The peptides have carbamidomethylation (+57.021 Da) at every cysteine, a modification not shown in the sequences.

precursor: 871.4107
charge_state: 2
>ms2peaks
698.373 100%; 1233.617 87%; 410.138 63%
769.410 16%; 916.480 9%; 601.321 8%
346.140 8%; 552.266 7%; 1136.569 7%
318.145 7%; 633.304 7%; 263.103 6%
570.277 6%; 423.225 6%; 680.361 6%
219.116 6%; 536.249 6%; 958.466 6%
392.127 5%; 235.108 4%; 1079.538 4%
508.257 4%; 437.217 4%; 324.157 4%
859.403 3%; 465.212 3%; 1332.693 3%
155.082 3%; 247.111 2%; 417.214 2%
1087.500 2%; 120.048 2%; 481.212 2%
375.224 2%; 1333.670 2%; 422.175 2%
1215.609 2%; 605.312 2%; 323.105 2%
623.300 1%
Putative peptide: DFM[Oxidation]VPGYFAPPEVEK
How sure: 99%
Close rivals: none in contention
Mods: oxidation on M3 | Mass error: -0.0 ppm | Intensity explained: 91% | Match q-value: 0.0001 | Stretches of unproven order: D1-F2, P11-E12, V13-K15
Identified fragments: internal-PG (155.082), internal-M[Oxidation]V-CO (219.116), a2 (235.108), internal-M[Oxidation]V (247.111), b2 (263.103), internal-PGY (318.145), internal-PPE (324.157), b3-CH4SO (346.140), y3 (375.224), b3-H2O (392.127), b3 (410.138), internal-VPGY (417.214), internal-PPEV (423.225), internal-PGYF (465.212), internal-PGYFA (536.249), internal-PPEVE (552.266), y5 (601.321), internal-PGYFAP (633.304), y6-H2O (680.361), y6 (698.373), y7 (769.410), y8 (916.480), y9 (1079.538), y10 (1136.569), y11-H2O (1215.609), y11 (1233.617), y12 (1332.693)

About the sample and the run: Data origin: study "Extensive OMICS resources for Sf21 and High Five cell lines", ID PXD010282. The study covers Spodoptera frugiperda and Trichoplusia ni. The sample: strain: High Five; material: cells; extract: tryptic peptides, high pH reversed-phase prefractionated; method: MaxQuant Andromeda peak list, HCD FTMS. Protease used: trypsin. Peaks come from MaxQuant's processed lists, in which most multiply charged fragments are given as 1+.